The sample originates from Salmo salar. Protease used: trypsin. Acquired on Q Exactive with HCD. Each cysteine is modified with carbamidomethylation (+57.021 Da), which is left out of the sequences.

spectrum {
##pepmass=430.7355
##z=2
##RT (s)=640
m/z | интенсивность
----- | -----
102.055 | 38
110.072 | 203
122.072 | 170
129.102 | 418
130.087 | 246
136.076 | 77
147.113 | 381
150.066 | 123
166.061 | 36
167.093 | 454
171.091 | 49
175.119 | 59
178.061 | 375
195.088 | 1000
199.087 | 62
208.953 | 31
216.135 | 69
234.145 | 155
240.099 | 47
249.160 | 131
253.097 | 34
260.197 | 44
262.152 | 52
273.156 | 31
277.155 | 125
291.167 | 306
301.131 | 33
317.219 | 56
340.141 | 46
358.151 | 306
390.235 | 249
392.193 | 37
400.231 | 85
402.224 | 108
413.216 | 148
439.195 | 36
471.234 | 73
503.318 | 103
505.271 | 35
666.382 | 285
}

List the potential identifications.
GHYIVGSK [99%]

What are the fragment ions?
| m/z | ion |
|---|---|
| 110.072 | imm(H) |
| 129.102 | y(1)-H2O |
| 130.087 | y(1)-NH3 |
| 136.076 | imm(Y) |
| 147.113 | y(1) |
| 167.093 | a(2) |
| 195.088 | b(2) |
| 216.135 | y(2)-H2O |
| 234.145 | y(2) |
| 249.160 | int(YI-CO) |
| 273.156 | y(3)-H2O |
| 277.155 | int(YI) |
| 291.167 | y(3) |
| 301.131 | int(HY) |
| 340.141 | b(3)-H2O |
| 358.151 | b(3) |
| 390.235 | y(4) |
| 402.224 | y(7) 2+ |
| 471.234 | b(4) |
| 503.318 | y(5) |
| 666.382 | y(6) |

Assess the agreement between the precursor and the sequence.
Referenced to the computed m/z of 430.7349, the error is +1.4 ppm.

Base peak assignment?
m/z 195.088 represents b(2), namely the first 2 residues (GH), charge 1+.

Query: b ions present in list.
b2, b3 and b4.